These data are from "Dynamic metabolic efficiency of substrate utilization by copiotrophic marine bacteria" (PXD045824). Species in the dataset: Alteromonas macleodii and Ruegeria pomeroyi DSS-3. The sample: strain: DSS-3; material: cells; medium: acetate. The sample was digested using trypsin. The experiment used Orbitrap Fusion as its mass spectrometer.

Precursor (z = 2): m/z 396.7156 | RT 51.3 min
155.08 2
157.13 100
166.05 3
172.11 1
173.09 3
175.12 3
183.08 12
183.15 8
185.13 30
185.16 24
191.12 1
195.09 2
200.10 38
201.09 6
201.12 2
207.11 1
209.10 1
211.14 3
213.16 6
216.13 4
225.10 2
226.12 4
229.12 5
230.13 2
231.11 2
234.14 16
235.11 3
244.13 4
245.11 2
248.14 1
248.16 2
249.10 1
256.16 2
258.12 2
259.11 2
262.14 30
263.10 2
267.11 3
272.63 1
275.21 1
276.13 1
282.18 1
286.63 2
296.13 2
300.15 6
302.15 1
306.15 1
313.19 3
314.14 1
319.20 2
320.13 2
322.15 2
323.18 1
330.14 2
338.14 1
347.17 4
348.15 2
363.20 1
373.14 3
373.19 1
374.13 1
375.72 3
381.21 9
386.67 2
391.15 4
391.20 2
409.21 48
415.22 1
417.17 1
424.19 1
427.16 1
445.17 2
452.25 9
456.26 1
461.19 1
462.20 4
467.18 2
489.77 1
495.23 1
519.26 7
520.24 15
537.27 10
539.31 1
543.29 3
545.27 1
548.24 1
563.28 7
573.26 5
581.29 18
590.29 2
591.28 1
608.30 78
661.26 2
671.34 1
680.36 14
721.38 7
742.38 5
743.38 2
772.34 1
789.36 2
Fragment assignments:
  262.14 y(2)
  409.21 y(3)
  537.27 y(4)
  608.30 y(5)
  721.38 y(6)
  185.13 b(2)
  256.16 b(3)
  244.13 y(2)-H2O
  245.11 y(2)-NH3
  391.20 y(3)-H2O
  519.26 y(4)-H2O
  520.24 y(4)-NH3
  590.29 y(5)-H2O
  157.13 a(2)
  172.11 internal-AQ-CO
  200.10 internal-AQ
  235.11 internal-FD-CO
  248.14 internal-QF-CO
  263.10 internal-FD
  276.13 internal-QF
  313.19 internal-LAQ
  347.17 internal-AQF
  462.20 internal-AQFD
Proposed peptide: ALAQFDK
Estimated probability: 0.99
Theoretical neutral mass: 791.4178 Da | Explained intensity: 60% | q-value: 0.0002 | Source protein: TPR domain protein (SPO0317, Q5LX99) | Protein positions: 187-193 | Observed mass: 791.417 Da | Residues the ladder does not order: D6-K7
Probably co-isolated: IVEAFSK [z=2] - b(2) 213.16, y(2) 234.14, y(3) 381.21, y(4) 452.25, y(5) 581.29, y(6) 680.36